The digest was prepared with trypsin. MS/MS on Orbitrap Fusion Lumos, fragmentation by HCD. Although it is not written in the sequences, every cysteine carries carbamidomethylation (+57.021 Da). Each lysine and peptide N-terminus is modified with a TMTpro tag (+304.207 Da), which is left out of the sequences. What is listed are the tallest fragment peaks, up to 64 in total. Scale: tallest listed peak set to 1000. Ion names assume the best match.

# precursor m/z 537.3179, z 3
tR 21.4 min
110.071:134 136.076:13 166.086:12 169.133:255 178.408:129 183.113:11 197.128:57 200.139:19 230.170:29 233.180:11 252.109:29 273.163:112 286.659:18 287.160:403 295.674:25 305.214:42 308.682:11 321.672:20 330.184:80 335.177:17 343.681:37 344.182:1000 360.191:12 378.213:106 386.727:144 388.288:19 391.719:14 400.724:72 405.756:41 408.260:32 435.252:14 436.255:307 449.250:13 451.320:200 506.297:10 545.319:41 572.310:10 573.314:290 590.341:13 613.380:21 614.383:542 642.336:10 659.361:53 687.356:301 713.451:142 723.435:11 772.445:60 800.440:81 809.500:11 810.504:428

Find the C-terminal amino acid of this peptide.
K, lysine.

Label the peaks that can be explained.
344.182 -> b3^2+; 614.383 -> y2; 810.504 -> y4; 287.160 -> b2^2+; 436.255 -> b1; 687.356 -> b3; 573.314 -> b2; 169.133 -> internal-PV-CO; 451.320 -> y1; 713.451 -> y3; 110.071 -> H immonium; 800.440 -> b4; 400.724 -> b4^2+; 772.445 -> a4; 197.128 -> internal-PV; 659.361 -> a3; 305.214 -> cleaved tag; 405.756 -> y4^2+; 545.319 -> a2; 408.260 -> a1; 252.109 -> internal-HN; 335.177 -> b3-H2O^2+; 391.719 -> b4-H2O^2+; 449.250 -> b5^2+; 136.076 -> Y immonium; 360.191 -> internal-PVY

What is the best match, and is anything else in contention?
MHNIPVYK (secure, 99%)

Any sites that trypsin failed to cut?
Count: 0.